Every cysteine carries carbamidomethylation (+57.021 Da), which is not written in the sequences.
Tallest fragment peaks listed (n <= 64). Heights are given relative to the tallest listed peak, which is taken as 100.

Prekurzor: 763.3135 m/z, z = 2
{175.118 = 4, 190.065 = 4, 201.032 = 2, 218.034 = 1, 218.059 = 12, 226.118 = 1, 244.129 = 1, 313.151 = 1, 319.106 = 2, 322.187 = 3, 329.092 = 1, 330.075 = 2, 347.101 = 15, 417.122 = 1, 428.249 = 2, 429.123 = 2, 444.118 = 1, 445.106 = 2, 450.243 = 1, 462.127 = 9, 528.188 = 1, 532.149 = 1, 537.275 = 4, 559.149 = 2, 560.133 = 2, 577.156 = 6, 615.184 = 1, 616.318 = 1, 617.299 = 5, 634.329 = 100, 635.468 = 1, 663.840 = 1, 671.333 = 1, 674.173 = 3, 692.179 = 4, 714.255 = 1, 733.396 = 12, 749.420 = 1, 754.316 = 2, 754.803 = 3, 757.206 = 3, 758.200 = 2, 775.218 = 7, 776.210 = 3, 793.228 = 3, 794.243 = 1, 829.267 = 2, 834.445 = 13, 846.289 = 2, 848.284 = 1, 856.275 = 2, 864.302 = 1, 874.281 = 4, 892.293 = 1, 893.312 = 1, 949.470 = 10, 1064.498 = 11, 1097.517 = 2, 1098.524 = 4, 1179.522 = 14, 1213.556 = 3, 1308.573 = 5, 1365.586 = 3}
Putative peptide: CGEDDDTVPSQFR - 0.99
Modified residues: only the fixed ones; Molecular formula: C61H92N18O26S; Matched intensity: 83%; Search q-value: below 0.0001
Labelled peaks:
{175.118 = 4 <y1>, 190.065 = 4 <a2>, 201.032 = 2 <none>, 218.034 = 1 <none>, 218.059 = 12 <b2>, 226.118 = 1 <none>, 244.129 = 1 <none>, 313.151 = 1 <int(PSQ)>, 319.106 = 2 <a3>, 322.187 = 3 <y2>, 329.092 = 1 <b3-H2O>, 330.075 = 2 <none>, 347.101 = 15 <b3>, 417.122 = 1 <int(GEDD)>, 428.249 = 2 <none>, 429.123 = 2 <none>, 444.118 = 1 <b4-H2O>, 445.106 = 2 <none>, 450.243 = 1 <y3>, 462.127 = 9 <b4>, 528.188 = 1 <none>, 532.149 = 1 <none>, 537.275 = 4 <y4>, 559.149 = 2 <b5-H2O>, 560.133 = 2 <none>, 577.156 = 6 <b5>, 615.184 = 1 <none>, 616.318 = 1 <y5-H2O>, 617.299 = 5 <y5-NH3>, 634.329 = 100 <y5>, 635.468 = 1 <none>, 663.840 = 1 <none>, 671.333 = 1 <none>, 674.173 = 3 <b6-H2O>, 692.179 = 4 <b6>, 714.255 = 1 <none>, 733.396 = 12 <y6>, 749.420 = 1 <none>, 754.316 = 2 <none>, 754.803 = 3 <prec-NH3^2>, 757.206 = 3 <none>, 758.200 = 2 <none>, 775.218 = 7 <b7-H2O>, 776.210 = 3 <none>, 793.228 = 3 <b7>, 794.243 = 1 <none>, 829.267 = 2 <none>, 834.445 = 13 <y7>, 846.289 = 2 <none>, 848.284 = 1 <none>, 856.275 = 2 <none>, 864.302 = 1 <a8>, 874.281 = 4 <b8-H2O>, 892.293 = 1 <b8>, 893.312 = 1 <none>, 949.470 = 10 <y8>, 1064.498 = 11 <y9>, 1097.517 = 2 <none>, 1098.524 = 4 <none>, 1179.522 = 14 <y10>, 1213.556 = 3 <none>, 1308.573 = 5 <y11>, 1365.586 = 3 <y12>}

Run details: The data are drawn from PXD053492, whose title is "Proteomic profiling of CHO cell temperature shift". The sample material stems from Cricetulus griseus. Protease: trypsin. Recorded with HCD fragmentation (instrument: Orbitrap Eclipse).